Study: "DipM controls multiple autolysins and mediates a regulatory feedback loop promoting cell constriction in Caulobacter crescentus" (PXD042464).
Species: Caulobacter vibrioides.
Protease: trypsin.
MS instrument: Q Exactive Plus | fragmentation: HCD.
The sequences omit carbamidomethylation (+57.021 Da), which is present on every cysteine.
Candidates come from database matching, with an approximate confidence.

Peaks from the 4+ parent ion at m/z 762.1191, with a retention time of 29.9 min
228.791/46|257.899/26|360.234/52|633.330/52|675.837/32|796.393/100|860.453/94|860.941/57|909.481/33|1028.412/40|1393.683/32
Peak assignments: 360.23: y3 +GKR; 633.33: y6 +SAD; 796.39: y7 +Y; 909.48: y8 +L; 860.45: y16²⁺
Match: VADNGGAFAGTYSDPKTPSQTALYSADGKR
Confidence in the match: possible
Precursor neutral mass: 3044.447 Da